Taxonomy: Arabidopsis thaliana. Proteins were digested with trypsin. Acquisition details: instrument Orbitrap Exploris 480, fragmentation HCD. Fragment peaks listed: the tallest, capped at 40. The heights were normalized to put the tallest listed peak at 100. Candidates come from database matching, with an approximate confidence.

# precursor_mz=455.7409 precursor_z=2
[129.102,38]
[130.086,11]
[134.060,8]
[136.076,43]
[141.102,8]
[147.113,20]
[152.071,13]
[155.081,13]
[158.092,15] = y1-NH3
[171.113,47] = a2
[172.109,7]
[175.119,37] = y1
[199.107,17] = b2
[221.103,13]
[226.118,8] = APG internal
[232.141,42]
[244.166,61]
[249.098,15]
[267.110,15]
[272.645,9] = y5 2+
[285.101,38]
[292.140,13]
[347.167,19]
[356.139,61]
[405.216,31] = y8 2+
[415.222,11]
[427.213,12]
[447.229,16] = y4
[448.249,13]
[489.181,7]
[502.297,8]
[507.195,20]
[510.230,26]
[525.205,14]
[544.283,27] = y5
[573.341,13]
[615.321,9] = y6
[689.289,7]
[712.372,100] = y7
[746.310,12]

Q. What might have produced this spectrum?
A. TPPAPGQSR - 0.99

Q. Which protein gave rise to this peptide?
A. (thale cress) hypothetical protein (AT9943_LOCUS9219, A0A7G2EJD8), residues 366 to 374; it is shared, with other genes numbering 1.

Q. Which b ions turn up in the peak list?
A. b2.